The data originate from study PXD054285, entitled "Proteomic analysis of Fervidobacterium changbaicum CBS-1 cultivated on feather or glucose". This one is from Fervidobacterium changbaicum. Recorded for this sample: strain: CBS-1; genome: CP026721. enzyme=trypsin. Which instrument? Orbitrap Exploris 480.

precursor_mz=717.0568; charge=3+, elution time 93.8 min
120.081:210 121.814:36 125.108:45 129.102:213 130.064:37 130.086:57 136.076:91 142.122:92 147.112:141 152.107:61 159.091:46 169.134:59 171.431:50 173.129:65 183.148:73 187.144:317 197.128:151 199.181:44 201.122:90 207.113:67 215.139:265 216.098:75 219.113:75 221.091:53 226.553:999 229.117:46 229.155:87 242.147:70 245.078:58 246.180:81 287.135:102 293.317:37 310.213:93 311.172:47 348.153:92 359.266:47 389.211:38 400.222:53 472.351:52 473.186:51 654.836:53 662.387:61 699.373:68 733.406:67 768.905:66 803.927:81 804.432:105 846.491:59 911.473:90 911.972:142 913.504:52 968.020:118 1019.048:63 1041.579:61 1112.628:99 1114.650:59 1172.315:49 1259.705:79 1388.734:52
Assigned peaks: 147.112 y1, 246.180 y2, 359.266 y3, 472.351 y4, 913.504 y8, 1041.579 y9, 1112.628 y10, 1259.705 y11, 1388.734 y12, 803.927 y14++, 911.473 y16++, 968.020 y17++, 215.139 b2, 129.102 y1-H2O, 130.086 y1-NH3, 229.155 y2-NH3, 197.128 b2-H2O, 310.213 b3-H2O, 187.144 a2, 287.135 internal-SQA, 348.153 internal-AFE, 400.222 internal-LSQA, 120.081 Imm-F, 804.432 y14++ M+1, 911.972 y16++ M+1
Best match: LTLSQAFEFAKDNPDLLVK
Confidence: 99%
Backbone bonds with an ion: 12 of 18
Neutral mass: 2148.149 Da